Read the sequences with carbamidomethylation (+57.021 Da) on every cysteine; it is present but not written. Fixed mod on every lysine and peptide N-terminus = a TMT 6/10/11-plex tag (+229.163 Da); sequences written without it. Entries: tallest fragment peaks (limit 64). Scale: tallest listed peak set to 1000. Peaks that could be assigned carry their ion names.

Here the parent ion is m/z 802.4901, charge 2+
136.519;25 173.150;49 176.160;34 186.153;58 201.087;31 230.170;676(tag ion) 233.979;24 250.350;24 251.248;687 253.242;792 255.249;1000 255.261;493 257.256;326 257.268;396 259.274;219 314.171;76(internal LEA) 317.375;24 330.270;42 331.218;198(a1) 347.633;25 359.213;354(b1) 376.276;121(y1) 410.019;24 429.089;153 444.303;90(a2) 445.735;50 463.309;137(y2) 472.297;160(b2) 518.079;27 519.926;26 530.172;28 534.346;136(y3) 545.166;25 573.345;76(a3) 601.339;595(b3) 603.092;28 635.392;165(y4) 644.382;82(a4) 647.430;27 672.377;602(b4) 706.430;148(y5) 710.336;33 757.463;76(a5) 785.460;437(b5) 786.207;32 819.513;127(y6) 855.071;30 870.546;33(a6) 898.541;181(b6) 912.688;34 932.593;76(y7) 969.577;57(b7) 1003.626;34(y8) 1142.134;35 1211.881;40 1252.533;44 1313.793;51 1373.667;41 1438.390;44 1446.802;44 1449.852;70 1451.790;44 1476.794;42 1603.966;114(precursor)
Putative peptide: ELEALLATASK - 0.99
Molecular formula: C66[13C]8H128N14[15N]2O22; Theoretical neutral mass: 1602.9598 Da; Mass error: +3.6 ppm; Matched intensity: 48%; Bonds covered: 10 of 10; Precursor neutral mass: 1602.966 Da

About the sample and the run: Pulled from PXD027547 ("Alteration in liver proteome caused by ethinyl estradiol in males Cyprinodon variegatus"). organism=Cyprinodon variegatus. Proteolysis was carried out with trypsin. Analysis was carried out on LTQ Orbitrap Elite.